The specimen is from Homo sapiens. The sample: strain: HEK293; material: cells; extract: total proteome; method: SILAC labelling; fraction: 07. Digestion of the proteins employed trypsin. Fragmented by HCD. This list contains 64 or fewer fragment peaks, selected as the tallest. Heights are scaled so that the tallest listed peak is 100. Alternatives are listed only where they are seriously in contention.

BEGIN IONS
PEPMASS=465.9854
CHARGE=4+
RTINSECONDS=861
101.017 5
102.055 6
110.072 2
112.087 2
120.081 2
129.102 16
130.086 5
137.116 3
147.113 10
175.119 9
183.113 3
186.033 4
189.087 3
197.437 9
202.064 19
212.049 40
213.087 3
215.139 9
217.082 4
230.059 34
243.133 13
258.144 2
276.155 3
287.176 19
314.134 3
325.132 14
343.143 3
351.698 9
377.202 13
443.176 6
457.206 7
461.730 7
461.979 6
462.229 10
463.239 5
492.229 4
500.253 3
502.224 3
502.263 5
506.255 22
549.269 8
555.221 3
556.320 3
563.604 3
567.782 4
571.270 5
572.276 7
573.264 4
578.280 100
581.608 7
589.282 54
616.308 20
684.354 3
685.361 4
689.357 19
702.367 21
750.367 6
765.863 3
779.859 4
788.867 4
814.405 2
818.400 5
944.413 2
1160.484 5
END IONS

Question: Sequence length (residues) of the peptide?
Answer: 15 amino acid residues.

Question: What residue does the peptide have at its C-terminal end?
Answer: Arginine, symbol R.

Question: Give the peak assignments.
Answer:
175.12  y1+
287.18  y4++
351.70  y5++
502.26  y8++
567.78  y9++
616.31  y10++
463.24  y11+++
506.26  y12+++
549.27  y13+++
578.28  y14+++
556.32  y4-NH3+
685.36  y5-NH3+
814.41  y6-NH3+
750.37  y12-NH3++
571.27  b10-H2O++
461.73  p-NH3++++
502.22  int(SEER)
102.06  Imm-E
112.09  Imm-R-NH3
461.98  p-NH3++++ isotope
462.23  p-NH3++++ 2nd isotope

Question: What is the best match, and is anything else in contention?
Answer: KSEERPMTAEELRER
Confidence in the match: firm, 99%

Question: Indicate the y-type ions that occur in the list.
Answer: y1, y4, y5, y8, y9, y10, y11, y12, y13 and y14.